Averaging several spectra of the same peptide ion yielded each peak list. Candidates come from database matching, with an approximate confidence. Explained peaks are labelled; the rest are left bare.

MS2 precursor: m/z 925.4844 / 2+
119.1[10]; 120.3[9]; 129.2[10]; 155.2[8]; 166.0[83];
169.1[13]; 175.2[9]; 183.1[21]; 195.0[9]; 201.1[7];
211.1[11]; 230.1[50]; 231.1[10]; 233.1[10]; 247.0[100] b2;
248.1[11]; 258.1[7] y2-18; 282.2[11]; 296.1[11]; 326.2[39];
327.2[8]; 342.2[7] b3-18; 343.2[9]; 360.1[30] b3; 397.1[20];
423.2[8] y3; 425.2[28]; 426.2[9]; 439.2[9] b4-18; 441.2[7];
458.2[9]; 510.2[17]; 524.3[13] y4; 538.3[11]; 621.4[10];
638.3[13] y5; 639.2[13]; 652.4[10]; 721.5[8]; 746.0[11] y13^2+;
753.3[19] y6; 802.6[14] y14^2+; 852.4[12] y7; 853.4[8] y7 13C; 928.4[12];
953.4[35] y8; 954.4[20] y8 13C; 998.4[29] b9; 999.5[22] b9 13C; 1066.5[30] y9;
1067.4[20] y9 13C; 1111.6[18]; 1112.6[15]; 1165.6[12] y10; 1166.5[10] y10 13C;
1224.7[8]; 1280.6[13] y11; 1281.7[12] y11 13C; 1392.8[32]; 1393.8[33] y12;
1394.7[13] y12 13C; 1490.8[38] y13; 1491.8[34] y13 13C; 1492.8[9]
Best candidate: VM[+15.9949]LPLDVITVDNTFEK 99%
Mods: oxidation on M2
Chemical formula: C83H136N18O27S
Calculated monoisotopic mass: 1848.9543 Da
Explained intensity: 49%
Backbone bonds with an ion: 12 of 15
Species: Zea mays

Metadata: The sample was sourced from Zea mays. How were the ions fragmented? By HCD. Low-resolution MS/MS; allow 0.5 m/z on fragment masses.